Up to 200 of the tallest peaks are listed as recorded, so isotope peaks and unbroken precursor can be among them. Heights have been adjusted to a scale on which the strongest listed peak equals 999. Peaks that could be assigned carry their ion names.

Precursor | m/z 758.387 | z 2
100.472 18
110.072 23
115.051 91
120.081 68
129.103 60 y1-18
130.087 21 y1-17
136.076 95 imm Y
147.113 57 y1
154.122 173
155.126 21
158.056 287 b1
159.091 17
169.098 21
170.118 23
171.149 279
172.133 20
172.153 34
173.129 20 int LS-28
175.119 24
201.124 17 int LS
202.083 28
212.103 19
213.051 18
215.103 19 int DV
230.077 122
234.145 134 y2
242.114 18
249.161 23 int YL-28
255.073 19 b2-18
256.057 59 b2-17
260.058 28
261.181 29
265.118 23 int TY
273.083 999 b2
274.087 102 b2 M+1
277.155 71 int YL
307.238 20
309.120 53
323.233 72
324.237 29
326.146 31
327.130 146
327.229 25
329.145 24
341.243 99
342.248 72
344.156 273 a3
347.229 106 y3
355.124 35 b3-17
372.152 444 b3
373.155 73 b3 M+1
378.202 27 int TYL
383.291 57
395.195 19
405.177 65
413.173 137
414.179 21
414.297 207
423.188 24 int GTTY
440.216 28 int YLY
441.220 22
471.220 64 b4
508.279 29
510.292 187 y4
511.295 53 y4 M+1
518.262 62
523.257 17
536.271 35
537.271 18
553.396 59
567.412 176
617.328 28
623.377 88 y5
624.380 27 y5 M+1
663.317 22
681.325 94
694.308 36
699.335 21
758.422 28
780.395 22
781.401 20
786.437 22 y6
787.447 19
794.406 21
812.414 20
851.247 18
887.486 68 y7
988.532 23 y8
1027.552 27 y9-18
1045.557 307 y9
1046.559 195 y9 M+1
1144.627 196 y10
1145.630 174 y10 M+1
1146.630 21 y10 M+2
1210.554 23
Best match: [Carbamyl]-NDVVGTTYLYLSK
Confidence: high
Mods: carbamylation on the N-terminus; Chemical formula: C68H106N16O23; Calculated monoisotopic mass: 1514.7617 Da; Explained intensity: 60%; Protein's organism: Mus musculus; Neutral mass: 1514.759 Da; Residues whose order the peaks leave open: none

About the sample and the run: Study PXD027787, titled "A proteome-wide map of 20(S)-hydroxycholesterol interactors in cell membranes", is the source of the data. Sample source (organism): Mus musculus. Conditions of this sample: strain: NIH3T3; material: cell lysate; extract: biotinylated 20(S)-hydroxycholesterol probe pulldown. The peptides come from proteins digested with trypsin. The technique used to fragment the peptides was HCD.